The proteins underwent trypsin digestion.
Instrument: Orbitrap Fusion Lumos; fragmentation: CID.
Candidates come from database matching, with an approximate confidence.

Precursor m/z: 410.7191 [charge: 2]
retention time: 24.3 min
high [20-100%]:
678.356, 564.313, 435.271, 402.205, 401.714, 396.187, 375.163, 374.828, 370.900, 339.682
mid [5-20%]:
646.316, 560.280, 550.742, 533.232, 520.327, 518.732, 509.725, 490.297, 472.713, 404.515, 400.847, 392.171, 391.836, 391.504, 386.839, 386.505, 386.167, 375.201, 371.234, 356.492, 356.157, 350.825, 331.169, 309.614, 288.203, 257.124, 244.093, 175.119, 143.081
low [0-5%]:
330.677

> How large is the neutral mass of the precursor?
819.424 Da, i.e. (m/z − 1.00728) × 2.

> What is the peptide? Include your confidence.
AANEFLR - very high

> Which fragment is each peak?
143.081 -> b2, 175.119 -> y1, 244.093 -> NE internal, 257.124 -> b3, 288.203 -> y2, 330.677 -> y5-18(2+), 331.169 -> y5-17(2+), 339.682 -> y5(2+), 375.201 -> y6(2+), 386.167 -> b4, 401.714 -> precursor-18(2+), 402.205 -> precursor-17(2+), 435.271 -> y3, 533.232 -> b5, 564.313 -> y4, 646.316 -> b6, 678.356 -> y5

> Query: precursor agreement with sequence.
The expected m/z is 410.7192, making the error -0.3 ppm.